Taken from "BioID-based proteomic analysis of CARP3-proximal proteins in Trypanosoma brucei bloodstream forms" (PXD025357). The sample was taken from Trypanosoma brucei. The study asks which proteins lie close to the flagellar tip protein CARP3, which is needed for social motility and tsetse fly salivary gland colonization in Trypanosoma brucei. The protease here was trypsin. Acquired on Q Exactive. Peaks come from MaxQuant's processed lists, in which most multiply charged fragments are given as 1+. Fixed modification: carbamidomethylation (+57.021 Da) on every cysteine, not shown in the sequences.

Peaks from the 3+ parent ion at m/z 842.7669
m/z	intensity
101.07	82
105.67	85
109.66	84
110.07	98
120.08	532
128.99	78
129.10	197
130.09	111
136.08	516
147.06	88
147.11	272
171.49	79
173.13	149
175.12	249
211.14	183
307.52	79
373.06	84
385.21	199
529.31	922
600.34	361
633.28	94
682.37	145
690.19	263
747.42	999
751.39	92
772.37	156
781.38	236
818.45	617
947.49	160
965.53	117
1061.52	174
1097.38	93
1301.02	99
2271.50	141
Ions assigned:
120.08 immonium F
129.10 a2
175.12 y1
211.14 internal PL
385.21 b4
529.31 y5
600.34 y6
682.37 b7
747.42 y7
751.39 b8-18
772.37 y16-18^2
781.38 y16^2
818.45 y8
947.49 y9
965.53 b10
1061.52 y10
Putative peptide: VGVEPSISPVPSGTASNEAFAPLGSR
Confidence in the match: good, 90%
PTMs: none; Molecular formula: C110H176N30O38; Calculated monoisotopic mass: 2525.2762 Da; Precursor error: +1.1 ppm; Share of listed intensity explained: 68%; Bonds covered: 10 of 25; Observed mass: 2525.279 Da; Order not fixed by the main ion series: V1-E4, P5-I7, S8-V10, P11-S16, P22-S25